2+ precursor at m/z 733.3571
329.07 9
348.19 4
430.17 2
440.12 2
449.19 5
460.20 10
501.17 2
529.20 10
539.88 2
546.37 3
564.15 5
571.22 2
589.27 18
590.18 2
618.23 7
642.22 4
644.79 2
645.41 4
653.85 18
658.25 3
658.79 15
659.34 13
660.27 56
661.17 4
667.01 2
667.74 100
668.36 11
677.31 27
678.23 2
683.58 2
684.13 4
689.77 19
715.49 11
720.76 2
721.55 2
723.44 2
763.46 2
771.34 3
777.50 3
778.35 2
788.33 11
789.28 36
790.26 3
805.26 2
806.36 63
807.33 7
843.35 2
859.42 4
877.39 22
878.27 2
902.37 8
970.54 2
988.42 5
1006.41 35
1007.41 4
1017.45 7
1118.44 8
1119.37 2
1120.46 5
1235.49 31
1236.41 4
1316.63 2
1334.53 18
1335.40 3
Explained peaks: 460.20 [y4], 589.27 [y5 +E], 660.27 [y6 +A], 789.28 [y7 +E], 902.37 [y8 +L], 1017.45 [y9 +D], 1118.44 [y10 +T], 348.19 [b3 +SLF], 449.19 [b4 +T], 564.15 [b5 +D], 677.31 [b6 +L], 806.36 [b7 +E], 877.39 [b8 +A], 1006.41 [b9 +E], 1120.46 [b10 +N], 1235.49 [b11 +D], 1334.53 [b12 +V], 329.07 [y3-NH3], 571.22 [y5-H2O], 642.22 [y6-H2O], 771.34 [y7-H2O], 659.34 [b6-H2O], 788.33 [b7-H2O], 859.42 [b8-H2O], 988.42 [b9-H2O], 590.18 [y5 isotope], 661.17 [y6 isotope], 678.23 [b6 isotope], 790.26 [y7 isotope], 807.33 [b7 isotope], 878.27 [b8 isotope], 1007.41 [b9 isotope], 1119.37 [y10 isotope], 1236.41 [b11 isotope], 1335.40 [b12 isotope]
Suggested sequence: SLFTDLEAENDVL
Assignment confidence: 99%
Monoisotopic mass: 1464.6984 Da
Precursor mass error: +0.8 ppm
Intensity explained: 65%
Bonds covered: 10 of 12
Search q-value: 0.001
Observed mass: 1464.700 Da
Residues whose order the peaks leave open: S1-F3

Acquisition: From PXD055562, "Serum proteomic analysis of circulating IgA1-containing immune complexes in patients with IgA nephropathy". In terms of species, the sample is from Homo sapiens. Protease: trypsin. Acquisition was done on LTQ Orbitrap Velos. Fragment m/z values are accurate only to about 0.5.